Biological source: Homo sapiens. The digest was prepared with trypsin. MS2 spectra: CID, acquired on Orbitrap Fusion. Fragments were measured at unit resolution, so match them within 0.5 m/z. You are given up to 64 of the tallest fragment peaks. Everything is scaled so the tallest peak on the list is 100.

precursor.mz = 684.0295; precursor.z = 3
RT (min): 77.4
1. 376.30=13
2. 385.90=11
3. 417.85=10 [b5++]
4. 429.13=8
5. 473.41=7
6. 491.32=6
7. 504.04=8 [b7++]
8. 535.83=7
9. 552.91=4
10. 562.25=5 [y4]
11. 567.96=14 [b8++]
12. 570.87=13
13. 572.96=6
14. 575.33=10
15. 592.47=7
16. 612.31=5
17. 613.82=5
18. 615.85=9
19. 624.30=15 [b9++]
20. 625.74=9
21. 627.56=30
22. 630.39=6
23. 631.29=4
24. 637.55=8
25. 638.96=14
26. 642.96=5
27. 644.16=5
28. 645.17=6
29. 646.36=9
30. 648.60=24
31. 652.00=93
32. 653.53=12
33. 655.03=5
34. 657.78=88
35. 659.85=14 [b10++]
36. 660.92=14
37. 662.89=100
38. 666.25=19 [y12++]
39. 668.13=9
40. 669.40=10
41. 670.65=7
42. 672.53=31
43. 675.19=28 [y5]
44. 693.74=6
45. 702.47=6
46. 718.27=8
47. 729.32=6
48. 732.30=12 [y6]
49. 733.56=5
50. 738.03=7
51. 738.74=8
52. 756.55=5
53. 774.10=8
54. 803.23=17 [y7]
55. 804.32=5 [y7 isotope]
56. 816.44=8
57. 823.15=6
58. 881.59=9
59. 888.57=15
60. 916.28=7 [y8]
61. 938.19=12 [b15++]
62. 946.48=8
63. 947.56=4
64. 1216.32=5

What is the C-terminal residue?
Residue: arginine (R).

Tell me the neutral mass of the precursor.
That works out to 2049.067 Da: (m/z − 1.00728) × 3.

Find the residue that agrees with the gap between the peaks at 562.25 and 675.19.
Taking the difference yields 112.94, in agreement with leucine or isoleucine (L/I), residue mass 113.08.

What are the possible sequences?
(tmt)-RSVM(ox)DATQIAGLNC(cam)LR (99%)

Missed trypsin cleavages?
1 left uncut: after R1.